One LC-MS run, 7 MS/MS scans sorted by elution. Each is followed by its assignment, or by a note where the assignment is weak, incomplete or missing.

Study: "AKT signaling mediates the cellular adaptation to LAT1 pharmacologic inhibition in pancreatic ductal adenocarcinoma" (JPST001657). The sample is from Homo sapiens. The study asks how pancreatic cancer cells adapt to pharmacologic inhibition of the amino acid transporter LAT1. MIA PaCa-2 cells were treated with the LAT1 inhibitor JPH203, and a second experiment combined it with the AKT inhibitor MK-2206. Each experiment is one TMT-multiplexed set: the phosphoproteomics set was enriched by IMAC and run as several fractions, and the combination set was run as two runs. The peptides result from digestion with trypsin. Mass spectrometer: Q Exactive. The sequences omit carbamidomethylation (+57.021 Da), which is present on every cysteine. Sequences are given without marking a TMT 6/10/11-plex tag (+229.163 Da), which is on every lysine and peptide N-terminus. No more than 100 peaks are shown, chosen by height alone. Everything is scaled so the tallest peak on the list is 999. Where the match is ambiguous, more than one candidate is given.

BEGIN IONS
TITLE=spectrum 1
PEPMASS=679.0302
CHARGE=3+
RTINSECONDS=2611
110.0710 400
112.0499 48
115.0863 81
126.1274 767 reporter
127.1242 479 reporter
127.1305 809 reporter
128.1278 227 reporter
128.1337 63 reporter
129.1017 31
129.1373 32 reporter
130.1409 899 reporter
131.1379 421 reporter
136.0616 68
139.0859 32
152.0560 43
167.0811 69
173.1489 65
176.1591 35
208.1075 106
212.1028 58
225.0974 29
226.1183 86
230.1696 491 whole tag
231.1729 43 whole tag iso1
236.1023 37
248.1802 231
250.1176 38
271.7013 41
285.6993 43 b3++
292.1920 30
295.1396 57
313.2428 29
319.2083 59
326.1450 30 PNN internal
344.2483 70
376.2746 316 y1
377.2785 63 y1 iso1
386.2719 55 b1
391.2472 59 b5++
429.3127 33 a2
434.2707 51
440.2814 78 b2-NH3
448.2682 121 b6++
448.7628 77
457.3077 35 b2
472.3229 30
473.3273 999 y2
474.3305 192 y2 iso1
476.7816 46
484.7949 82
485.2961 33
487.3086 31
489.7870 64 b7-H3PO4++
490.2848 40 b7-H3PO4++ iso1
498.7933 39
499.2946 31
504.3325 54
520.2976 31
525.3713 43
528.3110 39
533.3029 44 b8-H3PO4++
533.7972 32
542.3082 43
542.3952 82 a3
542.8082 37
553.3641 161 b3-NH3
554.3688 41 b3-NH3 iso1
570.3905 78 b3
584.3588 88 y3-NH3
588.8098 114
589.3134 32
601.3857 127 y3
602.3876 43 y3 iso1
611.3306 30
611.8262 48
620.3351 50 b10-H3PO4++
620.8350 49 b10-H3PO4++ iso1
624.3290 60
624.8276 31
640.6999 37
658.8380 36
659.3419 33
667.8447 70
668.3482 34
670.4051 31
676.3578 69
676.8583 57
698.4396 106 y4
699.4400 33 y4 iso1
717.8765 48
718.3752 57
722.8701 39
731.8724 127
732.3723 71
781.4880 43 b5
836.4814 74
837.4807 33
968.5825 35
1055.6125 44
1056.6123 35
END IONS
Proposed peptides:
- RALPNNT[Phospho]SSSPQPK [less likely]
- RALPNNTSSS[Phospho]PQPK [less likely]
- RALPNNTS[Phospho]SSPQPK [less likely]
- RALPNNTSS[Phospho]SPQPK [less likely]
The site of the modification is ambiguous.

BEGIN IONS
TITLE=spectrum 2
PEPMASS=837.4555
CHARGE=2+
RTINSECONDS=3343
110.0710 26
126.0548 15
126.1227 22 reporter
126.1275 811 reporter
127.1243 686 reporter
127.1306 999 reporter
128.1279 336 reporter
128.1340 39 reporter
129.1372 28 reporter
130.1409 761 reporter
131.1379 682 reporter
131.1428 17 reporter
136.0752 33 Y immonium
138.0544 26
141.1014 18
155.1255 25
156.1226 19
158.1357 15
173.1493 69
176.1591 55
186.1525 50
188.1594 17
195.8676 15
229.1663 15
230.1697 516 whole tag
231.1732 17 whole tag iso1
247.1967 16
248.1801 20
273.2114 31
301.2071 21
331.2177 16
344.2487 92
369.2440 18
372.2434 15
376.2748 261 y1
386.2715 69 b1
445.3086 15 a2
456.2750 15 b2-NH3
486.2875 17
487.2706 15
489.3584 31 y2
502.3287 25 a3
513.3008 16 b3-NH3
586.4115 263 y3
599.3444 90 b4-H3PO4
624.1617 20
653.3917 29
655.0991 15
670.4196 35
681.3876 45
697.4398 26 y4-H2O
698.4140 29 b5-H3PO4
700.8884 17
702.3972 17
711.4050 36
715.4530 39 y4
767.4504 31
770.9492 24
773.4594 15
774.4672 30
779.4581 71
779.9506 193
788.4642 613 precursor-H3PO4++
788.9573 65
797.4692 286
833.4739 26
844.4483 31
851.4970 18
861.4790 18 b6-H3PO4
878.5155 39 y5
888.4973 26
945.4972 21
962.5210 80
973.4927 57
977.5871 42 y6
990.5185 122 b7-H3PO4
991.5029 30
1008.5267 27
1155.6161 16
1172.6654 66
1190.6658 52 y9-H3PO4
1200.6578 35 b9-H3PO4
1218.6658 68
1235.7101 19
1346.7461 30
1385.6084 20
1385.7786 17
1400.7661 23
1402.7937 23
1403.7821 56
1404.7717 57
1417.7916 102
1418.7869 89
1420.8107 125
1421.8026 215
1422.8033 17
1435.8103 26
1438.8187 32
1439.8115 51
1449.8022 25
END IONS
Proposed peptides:
- RSGS[Phospho]VYEPLK [highly likely]
Monoisotopic mass: 1672.8955 Da | Explained intensity: 70%

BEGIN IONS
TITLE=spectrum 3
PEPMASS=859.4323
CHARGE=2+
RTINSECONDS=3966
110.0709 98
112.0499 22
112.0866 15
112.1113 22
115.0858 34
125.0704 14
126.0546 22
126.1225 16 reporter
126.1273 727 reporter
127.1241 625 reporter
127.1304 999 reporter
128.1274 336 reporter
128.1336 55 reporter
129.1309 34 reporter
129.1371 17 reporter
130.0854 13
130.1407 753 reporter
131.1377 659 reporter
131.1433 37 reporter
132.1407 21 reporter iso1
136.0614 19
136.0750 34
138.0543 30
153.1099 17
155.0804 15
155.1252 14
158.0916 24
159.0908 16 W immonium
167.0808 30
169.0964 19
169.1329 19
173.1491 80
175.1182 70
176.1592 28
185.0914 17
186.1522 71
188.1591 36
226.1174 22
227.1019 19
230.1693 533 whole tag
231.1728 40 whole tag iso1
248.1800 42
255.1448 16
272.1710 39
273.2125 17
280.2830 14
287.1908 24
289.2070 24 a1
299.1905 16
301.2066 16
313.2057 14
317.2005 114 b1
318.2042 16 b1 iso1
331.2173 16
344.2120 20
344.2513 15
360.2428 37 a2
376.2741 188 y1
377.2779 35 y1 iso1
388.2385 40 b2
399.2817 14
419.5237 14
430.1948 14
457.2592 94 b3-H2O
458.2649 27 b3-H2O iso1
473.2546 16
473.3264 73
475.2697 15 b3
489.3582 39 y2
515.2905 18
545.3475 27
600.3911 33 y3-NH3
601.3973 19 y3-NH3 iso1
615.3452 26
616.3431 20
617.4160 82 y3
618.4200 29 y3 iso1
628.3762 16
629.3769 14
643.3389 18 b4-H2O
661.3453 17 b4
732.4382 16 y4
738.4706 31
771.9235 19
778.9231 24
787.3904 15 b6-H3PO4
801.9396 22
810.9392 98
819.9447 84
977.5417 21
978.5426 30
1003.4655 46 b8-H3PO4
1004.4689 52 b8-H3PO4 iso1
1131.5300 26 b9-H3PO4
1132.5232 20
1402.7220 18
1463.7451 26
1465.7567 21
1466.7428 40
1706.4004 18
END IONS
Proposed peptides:
- SASWGS[Phospho]TDQLK [about even]
- SAS[Phospho]WGSTDQLK [less likely]
- SASWGST[Phospho]DQLK [less likely]
The site of the modification is ambiguous.

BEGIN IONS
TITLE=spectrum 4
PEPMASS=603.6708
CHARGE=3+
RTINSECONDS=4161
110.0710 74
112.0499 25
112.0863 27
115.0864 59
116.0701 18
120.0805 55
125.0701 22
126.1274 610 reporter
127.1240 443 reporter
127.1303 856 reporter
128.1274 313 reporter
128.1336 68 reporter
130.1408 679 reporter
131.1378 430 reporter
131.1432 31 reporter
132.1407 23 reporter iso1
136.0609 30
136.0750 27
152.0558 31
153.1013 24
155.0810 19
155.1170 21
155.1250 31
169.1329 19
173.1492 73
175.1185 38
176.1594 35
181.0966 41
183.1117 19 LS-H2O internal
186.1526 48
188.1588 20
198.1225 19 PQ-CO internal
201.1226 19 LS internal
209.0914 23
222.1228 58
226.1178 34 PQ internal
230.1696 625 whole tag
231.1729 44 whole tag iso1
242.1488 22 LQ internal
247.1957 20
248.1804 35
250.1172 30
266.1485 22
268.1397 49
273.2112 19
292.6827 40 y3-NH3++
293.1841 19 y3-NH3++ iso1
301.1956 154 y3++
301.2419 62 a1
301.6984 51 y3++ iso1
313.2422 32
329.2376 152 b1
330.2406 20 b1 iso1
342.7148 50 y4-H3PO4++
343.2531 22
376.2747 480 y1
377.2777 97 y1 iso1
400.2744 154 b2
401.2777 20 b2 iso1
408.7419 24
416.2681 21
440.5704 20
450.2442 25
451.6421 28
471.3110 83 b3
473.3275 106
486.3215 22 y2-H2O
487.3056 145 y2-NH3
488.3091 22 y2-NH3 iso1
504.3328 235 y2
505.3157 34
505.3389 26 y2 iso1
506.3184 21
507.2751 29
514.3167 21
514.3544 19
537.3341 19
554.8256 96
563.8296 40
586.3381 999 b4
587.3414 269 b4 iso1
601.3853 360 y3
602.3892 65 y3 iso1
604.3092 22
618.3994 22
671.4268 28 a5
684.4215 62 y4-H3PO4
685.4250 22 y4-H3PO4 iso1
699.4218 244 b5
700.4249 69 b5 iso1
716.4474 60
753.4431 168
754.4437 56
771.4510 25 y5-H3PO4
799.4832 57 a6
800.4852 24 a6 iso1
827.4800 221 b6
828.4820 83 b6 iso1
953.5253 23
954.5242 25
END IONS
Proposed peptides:
- VAADLQLST[Phospho]PQK [highly likely]
Monoisotopic mass: 1807.9851 Da | Explained intensity: 82%

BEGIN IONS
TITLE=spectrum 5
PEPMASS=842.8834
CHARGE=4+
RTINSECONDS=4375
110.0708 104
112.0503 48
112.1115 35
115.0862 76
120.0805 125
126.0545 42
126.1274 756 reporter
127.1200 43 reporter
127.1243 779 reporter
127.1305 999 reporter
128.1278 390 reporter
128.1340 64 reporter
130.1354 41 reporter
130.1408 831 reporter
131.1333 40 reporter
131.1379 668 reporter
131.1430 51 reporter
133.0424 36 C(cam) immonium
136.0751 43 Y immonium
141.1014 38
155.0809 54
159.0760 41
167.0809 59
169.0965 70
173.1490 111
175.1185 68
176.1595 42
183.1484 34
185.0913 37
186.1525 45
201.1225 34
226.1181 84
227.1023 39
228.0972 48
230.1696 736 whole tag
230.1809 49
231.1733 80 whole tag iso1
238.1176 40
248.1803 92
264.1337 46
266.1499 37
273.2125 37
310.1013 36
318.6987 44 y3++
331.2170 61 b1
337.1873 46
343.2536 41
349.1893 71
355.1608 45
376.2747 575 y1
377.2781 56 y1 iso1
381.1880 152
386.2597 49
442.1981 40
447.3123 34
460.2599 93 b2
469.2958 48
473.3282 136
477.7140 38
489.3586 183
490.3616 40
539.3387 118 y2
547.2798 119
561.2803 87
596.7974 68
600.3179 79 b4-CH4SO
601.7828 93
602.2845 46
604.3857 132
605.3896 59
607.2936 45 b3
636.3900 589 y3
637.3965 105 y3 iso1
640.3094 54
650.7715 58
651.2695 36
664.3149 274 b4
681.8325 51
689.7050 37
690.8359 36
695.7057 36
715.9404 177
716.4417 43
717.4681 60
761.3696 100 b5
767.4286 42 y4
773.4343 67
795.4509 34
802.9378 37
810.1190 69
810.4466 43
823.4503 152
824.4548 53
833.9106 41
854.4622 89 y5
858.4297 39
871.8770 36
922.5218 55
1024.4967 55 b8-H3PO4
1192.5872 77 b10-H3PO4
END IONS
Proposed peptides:
- TEM[Oxidation]GPPPS[Phospho]PASTCSDASSIASSASMPYK [highly likely]
Monoisotopic mass: 3367.5065 Da | Explained intensity: 65%

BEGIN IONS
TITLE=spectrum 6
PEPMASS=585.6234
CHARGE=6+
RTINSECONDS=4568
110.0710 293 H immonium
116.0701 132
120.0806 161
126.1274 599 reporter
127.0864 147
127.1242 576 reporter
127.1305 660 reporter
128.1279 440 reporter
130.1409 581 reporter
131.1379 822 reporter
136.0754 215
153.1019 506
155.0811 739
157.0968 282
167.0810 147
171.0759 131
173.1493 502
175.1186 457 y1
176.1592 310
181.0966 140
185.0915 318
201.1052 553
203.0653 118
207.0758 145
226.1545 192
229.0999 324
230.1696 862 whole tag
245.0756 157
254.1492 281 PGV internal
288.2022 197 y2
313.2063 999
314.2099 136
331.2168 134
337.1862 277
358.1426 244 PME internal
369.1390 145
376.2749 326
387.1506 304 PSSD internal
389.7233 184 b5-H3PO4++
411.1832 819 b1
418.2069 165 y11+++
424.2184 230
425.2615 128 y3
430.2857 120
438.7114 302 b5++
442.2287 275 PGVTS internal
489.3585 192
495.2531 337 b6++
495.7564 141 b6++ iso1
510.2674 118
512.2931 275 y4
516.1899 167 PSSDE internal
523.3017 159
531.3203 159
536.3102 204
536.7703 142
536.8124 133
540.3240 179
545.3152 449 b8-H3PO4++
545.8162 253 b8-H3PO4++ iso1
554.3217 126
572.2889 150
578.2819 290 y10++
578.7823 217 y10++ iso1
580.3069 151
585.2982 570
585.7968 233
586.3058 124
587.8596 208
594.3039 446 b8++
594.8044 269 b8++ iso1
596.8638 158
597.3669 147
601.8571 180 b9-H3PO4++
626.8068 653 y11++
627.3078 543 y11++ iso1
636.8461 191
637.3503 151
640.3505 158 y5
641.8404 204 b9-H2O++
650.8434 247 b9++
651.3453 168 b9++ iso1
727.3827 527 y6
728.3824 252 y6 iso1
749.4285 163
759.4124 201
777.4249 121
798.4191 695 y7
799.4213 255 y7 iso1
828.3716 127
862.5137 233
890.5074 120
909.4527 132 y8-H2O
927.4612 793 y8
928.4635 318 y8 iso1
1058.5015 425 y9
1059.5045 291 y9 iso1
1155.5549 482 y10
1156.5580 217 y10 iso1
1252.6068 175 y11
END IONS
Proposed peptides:
- T[Phospho]PPRDLPTIPGVTSPSSDEPPMEASQSHLR [almost certain]
Monoisotopic mass: 3507.6908 Da | Explained intensity: 60%

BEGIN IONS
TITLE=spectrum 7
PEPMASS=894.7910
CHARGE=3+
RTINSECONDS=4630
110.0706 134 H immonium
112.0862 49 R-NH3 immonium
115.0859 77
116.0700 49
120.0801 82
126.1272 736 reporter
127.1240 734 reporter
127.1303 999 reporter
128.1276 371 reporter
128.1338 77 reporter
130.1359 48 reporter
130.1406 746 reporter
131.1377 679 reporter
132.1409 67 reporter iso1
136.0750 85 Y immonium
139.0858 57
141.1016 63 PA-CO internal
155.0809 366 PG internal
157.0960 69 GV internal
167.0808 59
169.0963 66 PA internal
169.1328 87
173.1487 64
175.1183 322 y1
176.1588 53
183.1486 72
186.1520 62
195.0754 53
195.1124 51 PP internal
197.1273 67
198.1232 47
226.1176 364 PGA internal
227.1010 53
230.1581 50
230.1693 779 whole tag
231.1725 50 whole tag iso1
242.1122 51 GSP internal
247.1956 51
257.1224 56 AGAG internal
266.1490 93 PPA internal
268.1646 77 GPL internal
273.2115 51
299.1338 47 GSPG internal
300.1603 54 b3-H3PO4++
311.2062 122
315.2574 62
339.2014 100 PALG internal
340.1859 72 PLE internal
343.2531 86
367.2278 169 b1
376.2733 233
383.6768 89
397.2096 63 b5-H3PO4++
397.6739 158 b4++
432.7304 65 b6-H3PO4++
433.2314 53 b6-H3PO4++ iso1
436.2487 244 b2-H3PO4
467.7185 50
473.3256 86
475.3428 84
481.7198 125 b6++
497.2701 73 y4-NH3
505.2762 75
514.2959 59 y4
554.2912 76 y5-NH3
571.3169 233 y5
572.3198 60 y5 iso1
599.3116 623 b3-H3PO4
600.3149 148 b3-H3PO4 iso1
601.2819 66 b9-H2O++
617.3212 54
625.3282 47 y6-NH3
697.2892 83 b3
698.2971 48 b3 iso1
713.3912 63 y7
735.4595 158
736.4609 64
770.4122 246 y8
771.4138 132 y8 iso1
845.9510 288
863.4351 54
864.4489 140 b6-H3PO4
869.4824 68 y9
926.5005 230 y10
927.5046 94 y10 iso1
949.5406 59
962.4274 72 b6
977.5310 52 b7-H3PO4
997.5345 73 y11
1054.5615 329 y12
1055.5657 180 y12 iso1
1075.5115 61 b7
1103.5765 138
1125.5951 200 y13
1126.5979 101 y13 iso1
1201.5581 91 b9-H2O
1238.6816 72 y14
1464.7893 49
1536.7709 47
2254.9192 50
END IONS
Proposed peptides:
- HS[Phospho]YPPALGSPGALAGAGVGAAGPLER [almost certain]
Monoisotopic mass: 2681.3530 Da | Explained intensity: 81%